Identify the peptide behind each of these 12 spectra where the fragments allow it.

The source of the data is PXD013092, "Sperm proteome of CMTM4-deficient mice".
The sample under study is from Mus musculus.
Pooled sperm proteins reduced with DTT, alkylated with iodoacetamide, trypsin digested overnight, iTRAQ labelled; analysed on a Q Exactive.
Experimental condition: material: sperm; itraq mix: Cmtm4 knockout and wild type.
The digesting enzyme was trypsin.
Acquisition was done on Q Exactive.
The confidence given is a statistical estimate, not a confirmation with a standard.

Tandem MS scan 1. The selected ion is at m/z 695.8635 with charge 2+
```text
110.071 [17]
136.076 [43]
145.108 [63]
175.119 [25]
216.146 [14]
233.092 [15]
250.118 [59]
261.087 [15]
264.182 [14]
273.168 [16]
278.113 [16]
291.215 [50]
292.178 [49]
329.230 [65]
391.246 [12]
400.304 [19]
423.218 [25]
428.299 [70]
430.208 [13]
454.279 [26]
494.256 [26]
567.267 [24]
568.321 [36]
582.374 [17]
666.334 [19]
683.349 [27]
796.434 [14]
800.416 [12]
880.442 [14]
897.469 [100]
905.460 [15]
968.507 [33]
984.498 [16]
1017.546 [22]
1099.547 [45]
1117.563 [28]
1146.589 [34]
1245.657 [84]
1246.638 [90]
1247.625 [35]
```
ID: [iTRAQ4plex]-FMAPGFQHVGR (prob. 99%)
Observed mass: 1389.712 Da
Matched peaks: 897.469 (y8), 145.108 (intact tag), 292.178 (b1), 1099.547 (y10), 968.507 (y9), 494.256 (b3), 175.119 (y1), 423.218 (b2), 567.267 (internal PGFQH), 666.334 (internal PGFQHV), 110.071 (immonium H), 880.442 (y8-17), 264.182 (a1), 430.208 (internal PGFQ), 800.416 (y7)

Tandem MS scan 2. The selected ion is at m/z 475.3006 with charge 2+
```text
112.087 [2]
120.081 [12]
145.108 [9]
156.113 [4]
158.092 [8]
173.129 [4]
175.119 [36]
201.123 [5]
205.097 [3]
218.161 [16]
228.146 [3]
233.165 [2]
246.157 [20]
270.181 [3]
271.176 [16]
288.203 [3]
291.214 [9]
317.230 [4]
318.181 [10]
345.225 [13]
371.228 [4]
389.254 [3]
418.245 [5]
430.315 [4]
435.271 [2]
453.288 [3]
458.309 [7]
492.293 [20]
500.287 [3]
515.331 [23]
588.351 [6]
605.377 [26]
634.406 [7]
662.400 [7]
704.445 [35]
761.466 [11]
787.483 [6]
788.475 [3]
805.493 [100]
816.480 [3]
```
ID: [iTRAQ4plex]-TVLGFLR (prob. 99%)
Observed mass: 948.587 Da
Matched peaks: 175.119 (y1), 704.445 (y6), 605.377 (y5), 515.331 (b4), 492.293 (y4), 246.157 (b1), 218.161 (a1), 271.176 (y2-17), 345.225 (b2), 120.081 (immonium F), 318.181 (internal LGF), 145.108 (intact tag), 158.092 (y1-17), 634.406 (a5), 662.400 (b5), 458.309 (b3), 588.351 (y5-17), 418.245 (y3-17), 317.230 (a2), 430.315 (a3), 205.097 (internal GF), 288.203 (y2), 270.181 (internal VLG), 112.087 (immonium R-17), 435.271 (y3)

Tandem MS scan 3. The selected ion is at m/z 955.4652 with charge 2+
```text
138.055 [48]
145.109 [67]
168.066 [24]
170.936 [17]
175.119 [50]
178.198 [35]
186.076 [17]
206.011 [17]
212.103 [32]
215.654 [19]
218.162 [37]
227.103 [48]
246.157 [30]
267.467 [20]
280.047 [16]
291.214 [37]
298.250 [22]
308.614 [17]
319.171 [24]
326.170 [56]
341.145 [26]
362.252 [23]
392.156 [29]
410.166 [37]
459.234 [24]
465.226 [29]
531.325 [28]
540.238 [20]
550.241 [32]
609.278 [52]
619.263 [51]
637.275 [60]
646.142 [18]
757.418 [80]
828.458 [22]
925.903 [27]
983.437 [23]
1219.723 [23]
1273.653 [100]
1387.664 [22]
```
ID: [iTRAQ4plex]-TSC[Carbamidomethyl]GSPNYAAPEVISGR (prob. 99%)
Observed mass: 1908.916 Da
Matched peaks: 1273.653 (y12), 757.418 (y7), 145.109 (intact tag), 637.275 (b5), 326.170 (internal PEV), 609.278 (a5), 619.263 (b5-18), 175.119 (y1), 218.162 (a1), 550.241 (b4), 246.157 (b1), 465.226 (a3), 531.325 (y5), 319.171 (y3), 828.458 (y8)

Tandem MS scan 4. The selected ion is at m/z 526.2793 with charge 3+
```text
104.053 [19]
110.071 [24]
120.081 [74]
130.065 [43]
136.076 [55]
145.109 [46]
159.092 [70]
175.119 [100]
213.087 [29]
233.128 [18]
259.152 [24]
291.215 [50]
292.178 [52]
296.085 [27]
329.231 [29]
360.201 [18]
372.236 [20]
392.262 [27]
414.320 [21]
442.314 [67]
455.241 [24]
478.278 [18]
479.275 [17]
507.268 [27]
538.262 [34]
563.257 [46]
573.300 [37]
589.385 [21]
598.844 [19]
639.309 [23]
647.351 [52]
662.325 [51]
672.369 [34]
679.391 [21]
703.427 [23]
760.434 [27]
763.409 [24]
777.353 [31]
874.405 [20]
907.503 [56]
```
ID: [iTRAQ4plex]-LALFNPDVSWDR (prob. 99%)
Observed mass: 1575.816 Da
Matched peaks: 175.119 (y1), 120.081 (immonium F), 159.092 (immonium W), 442.314 (b3), 662.325 (y5), 145.109 (intact tag), 563.257 (y4), 777.353 (y6), 329.231 (b2), 703.427 (b5), 589.385 (b4), 414.320 (a3), 874.405 (y7)

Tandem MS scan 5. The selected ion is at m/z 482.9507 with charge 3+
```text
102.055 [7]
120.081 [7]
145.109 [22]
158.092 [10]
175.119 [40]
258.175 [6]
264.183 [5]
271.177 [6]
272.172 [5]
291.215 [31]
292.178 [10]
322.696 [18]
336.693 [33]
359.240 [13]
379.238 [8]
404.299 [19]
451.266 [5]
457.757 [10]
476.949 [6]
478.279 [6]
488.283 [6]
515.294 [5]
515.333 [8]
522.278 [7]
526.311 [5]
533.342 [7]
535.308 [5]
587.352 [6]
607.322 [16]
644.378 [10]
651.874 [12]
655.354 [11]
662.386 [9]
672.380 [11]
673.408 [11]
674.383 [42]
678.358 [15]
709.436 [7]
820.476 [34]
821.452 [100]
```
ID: [iTRAQ4plex]-LREEIEELK[iTRAQ4plex] (prob. 99%)
Observed mass: 1445.830 Da
Matched peaks: 336.693 (b4(2+)), 291.215 (y1), 145.109 (intact tag), 404.299 (y2), 672.380 (b4), 655.354 (b4-17), 457.757 (b6(2+)), 644.378 (y4-18), 662.386 (y4), 515.333 (y3-18), 533.342 (y3), 102.055 (immonium E), 522.278 (b7(2+)), 476.949 (precursor-18(3+)), 526.311 (b3-17), 272.172 (b3(2+))

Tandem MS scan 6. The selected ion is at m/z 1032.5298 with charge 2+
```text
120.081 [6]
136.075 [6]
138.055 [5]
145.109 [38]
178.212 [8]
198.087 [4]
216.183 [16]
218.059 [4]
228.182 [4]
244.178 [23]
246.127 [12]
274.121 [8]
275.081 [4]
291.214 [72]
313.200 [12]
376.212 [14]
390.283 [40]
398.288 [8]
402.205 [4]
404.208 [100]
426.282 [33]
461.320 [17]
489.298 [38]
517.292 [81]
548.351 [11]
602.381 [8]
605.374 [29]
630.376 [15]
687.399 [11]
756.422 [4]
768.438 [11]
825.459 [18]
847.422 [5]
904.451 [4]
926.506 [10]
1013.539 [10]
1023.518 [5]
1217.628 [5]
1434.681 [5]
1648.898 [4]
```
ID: [iTRAQ4plex]-VC[Carbamidomethyl]LIGC[Carbamidomethyl]GFSTGYGSAVK[iTRAQ4plex] (prob. 99%)
Observed mass: 2063.045 Da
Matched peaks: 404.208 (b2), 517.292 (b3), 291.214 (y1), 390.283 (y2), 489.298 (a3), 145.109 (intact tag), 605.374 (y5), 244.178 (b1), 825.459 (y7), 461.320 (y3), 216.183 (a1), 630.376 (b4), 376.212 (a2), 246.127 (internal C[Carbamidomethyl]L-28), 548.351 (y4), 768.438 (y6), 687.399 (b5), 1013.539 (y9), 926.506 (y8), 274.121 (internal C[Carbamidomethyl]L), 602.381 (a4), 120.081 (immonium F), 136.075 (immonium Y), 1434.681 (y13), 1023.518 (precursor-18(2+)), 1217.628 (y11), 847.422 (b6), 275.081 (internal GC[Carbamidomethyl]G), 218.059 (internal GC[Carbamidomethyl]), 904.451 (b7)

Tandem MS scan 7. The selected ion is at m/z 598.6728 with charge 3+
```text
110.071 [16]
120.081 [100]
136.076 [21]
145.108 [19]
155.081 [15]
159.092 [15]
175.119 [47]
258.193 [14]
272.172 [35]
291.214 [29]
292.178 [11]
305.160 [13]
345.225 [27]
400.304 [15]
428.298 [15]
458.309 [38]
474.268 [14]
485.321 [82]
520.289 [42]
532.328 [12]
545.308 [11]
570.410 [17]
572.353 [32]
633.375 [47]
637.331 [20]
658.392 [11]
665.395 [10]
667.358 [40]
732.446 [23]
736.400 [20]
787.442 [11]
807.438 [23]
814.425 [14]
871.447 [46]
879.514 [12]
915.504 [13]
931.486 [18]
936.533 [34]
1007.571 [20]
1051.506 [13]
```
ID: [iTRAQ4plex]-SLINSQAGFVTMILR (prob. 99%)
Observed mass: 1792.997 Da
Matched peaks: 120.081 (immonium F), 175.119 (y1), 633.375 (y5), 458.309 (b3), 936.533 (y8), 572.353 (b4), 345.225 (b2), 732.446 (y6), 1007.571 (y9), 145.108 (intact tag), 915.504 (b8), 532.328 (y4), 879.514 (y7), 787.442 (b6)

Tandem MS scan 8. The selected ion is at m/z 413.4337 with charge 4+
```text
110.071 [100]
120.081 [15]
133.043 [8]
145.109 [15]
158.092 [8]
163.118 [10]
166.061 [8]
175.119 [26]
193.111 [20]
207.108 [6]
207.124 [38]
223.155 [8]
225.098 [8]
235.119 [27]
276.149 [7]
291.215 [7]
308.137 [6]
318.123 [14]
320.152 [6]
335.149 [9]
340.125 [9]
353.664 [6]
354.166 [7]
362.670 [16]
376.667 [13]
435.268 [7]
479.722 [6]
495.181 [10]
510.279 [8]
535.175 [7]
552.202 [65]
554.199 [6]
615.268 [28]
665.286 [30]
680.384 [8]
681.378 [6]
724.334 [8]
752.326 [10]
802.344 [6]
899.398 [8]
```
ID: [iTRAQ4plex]-MHSDHPHIGC[Carbamidomethyl]C[Carbamidomethyl]R (prob. 99%)
Observed mass: 1649.706 Da
Matched peaks: 110.071 (immonium H), 552.202 (y4), 207.124 (internal HP-28), 665.286 (y5), 615.268 (b4), 235.119 (internal HP), 175.119 (y1), 145.109 (intact tag), 318.123 (y2-17), 376.667 (b5(2+)), 495.181 (y3), 752.326 (b5), 340.125 (internal HSD), 335.149 (y2), 158.092 (y1-17), 724.334 (a5), 133.043 (immonium C(cam)), 899.398 (y7), 225.098 (internal HS), 276.149 (b1), 535.175 (y4-17), 207.108 (b2(2+)), 308.137 (b4(2+)), 802.344 (y6)

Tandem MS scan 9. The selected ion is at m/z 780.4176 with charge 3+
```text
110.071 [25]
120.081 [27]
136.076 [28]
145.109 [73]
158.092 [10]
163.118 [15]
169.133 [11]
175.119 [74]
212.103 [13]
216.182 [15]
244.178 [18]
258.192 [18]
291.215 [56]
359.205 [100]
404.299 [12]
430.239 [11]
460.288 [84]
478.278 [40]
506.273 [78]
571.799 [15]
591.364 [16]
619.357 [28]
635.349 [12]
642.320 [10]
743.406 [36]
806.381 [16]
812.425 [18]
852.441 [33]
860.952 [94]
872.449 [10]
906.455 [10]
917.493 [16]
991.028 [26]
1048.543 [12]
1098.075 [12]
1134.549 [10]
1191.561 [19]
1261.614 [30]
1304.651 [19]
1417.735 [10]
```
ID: [iTRAQ4plex]-VDFLPPVGVENREPADATIR (prob. 99%)
Observed mass: 2338.231 Da
Matched peaks: 359.205 (b2), 860.952 (y16(2+)), 460.288 (y4), 506.273 (b3), 175.119 (y1), 145.109 (intact tag), 478.278 (a3), 743.406 (y7), 852.441 (y16-17(2+)), 619.357 (b4), 120.081 (immonium F), 991.028 (y18(2+)), 244.178 (b1), 812.425 (y15(2+)), 591.364 (a4), 917.493 (y17(2+)), 571.799 (y10(2+)), 216.182 (a1), 1048.543 (y19(2+)), 872.449 (y8), 158.092 (y1-17)

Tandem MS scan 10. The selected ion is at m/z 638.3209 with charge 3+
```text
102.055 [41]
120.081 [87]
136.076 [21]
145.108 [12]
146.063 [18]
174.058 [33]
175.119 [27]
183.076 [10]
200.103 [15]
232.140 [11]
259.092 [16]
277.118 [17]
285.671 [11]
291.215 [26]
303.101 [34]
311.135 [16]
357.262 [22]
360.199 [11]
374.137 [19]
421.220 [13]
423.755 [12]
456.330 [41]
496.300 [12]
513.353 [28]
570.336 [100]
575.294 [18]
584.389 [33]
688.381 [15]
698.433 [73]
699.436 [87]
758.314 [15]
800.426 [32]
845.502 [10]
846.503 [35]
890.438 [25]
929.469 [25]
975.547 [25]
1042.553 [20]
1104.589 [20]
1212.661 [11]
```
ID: [Acetyl]-MEAQAQGLLETEPLQGR (prob. 99%)
Observed mass: 1911.941 Da
Matched peaks: 570.336 (y5), 102.055 (immonium E), 303.101 (b2), 174.058 (b1), 800.426 (y7), 175.119 (y1), 929.469 (y8), 1042.553 (y9), 374.137 (b3), 146.063 (a1), 758.314 (b7), 285.671 (y5(2+)), 232.140 (y2), 360.199 (y3), 1212.661 (y11)

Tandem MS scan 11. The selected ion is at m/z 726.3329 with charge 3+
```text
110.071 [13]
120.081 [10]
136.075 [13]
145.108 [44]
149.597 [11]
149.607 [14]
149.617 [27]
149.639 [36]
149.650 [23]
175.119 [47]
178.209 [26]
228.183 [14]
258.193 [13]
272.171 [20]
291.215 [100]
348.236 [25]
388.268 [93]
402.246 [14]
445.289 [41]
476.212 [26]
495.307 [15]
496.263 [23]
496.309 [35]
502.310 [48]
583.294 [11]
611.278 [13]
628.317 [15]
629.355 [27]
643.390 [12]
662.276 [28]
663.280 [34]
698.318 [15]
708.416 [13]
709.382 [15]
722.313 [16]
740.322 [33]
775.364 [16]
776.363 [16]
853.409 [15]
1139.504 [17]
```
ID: [iTRAQ4plex]-EYSSELNAPSQESDSHPR (prob. 90%)
Observed mass: 2175.977 Da
Matched peaks: 175.119 (y1), 145.108 (intact tag), 740.322 (b5), 496.263 (y4), 272.171 (y2), 1139.504 (y10), 722.313 (b5-18), 853.409 (b6), 698.318 (y6), 110.071 (immonium H), 611.278 (b4), 136.075 (immonium Y)

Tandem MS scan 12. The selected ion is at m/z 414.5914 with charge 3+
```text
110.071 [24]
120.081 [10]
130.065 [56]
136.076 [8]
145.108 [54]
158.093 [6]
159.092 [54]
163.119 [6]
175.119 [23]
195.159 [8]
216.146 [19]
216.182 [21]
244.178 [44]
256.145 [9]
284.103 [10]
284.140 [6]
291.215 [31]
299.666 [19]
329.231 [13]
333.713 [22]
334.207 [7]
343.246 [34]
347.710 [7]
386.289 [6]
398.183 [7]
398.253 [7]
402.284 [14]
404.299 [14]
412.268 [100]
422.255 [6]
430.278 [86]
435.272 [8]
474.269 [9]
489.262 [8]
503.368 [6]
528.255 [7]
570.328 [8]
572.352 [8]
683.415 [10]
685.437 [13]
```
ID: [iTRAQ4plex]-K[iTRAQ4plex]NYIFLR (prob. 60%)
Observed mass: 1240.752 Da
Matched peaks: 145.108 (intact tag), 175.119 (y1), 120.081 (immonium F), 435.272 (y3), 136.076 (immonium Y), 347.710 (b3(2+)), 158.093 (y1-17)